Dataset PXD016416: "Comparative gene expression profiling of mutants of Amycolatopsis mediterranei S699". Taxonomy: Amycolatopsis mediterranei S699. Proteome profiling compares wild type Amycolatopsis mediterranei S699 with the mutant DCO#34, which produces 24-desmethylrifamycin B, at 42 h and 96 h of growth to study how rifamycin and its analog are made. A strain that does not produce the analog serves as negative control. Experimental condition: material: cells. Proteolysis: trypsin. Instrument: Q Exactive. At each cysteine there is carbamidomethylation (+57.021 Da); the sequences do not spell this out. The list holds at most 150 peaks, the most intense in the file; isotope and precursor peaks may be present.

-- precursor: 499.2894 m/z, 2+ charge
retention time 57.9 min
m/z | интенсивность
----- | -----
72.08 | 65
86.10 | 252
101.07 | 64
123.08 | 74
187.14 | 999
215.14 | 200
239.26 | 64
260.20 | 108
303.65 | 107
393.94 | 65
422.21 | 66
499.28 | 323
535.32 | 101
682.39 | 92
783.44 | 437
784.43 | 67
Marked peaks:
| m/z | ion |
|---|---|
| 260.20 | y_2 +LK |
| 535.32 | y_5 +AGF |
| 682.39 | y_6 +F |
| 783.44 | y_7 +T |
| 215.14 | b_2 +TI |
| 187.14 | a_2 |
| 86.10 | Imm-L/I |
Candidate sequences: {"TITFAGFLK": 0.99}
Elemental formula: C49H76N10O12
Calculated monoisotopic mass: 996.5644 Da
Share of listed intensity explained: 71%
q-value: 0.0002
From protein: DNA topoisomerase 1 (topA, A0A9R0P769)
Organism: Amycolatopsis mediterranei
Precursor neutral mass: 996.564 Da
Order not fixed by the main ion series: T1-I2, A5-F7, L8-K9